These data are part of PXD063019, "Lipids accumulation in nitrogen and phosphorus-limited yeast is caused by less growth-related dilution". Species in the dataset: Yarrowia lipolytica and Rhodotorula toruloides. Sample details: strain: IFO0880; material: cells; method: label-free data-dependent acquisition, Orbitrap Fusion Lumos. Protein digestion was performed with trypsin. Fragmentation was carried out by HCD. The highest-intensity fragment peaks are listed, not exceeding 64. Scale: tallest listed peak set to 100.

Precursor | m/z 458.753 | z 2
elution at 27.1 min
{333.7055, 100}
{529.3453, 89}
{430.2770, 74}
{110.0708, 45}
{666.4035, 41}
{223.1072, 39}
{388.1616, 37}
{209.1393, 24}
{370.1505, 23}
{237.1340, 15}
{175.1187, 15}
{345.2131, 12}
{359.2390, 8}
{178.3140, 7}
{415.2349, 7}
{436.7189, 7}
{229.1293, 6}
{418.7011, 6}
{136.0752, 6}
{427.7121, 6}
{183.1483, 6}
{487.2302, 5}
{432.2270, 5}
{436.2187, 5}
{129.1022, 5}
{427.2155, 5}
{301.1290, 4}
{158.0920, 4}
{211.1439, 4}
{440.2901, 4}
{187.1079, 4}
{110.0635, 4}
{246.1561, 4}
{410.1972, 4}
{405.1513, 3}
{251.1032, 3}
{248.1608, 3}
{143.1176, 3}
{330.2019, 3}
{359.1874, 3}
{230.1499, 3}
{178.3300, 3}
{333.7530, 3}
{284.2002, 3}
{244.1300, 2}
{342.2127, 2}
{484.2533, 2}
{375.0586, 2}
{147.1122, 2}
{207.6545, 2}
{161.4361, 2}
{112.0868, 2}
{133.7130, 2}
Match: SYHVAIAR
How sure: 99%
Mods: none
Theoretical neutral mass: 915.4926 Da
Explained intensity: 82%
Backbone bonds with an ion: 7 of 7
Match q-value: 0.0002
Measured neutral mass: 915.491 Da
Specificity: one end was not made by the enzyme
Matched peaks:
  333.7055 y(6)(2+)
  529.3453 y(5)
  430.2770 y(4)
  110.0708 imm H
  666.4035 y(6)
  223.1072 a(2)
  388.1616 b(3)
  209.1393 HV-CO internal
  370.1505 b(3)-H2O
  237.1340 HV internal
  175.1187 y(1)
  359.2390 y(3)
  415.2349 y(7)(2+)
  229.1293 y(2)-NH3
  136.0752 imm Y
  487.2302 b(4)
  301.1290 YH internal
  158.0920 y(1)-NH3
  246.1561 y(2)
  251.1032 b(2)
  342.2127 y(3)-NH3
  112.0868 imm R-NH3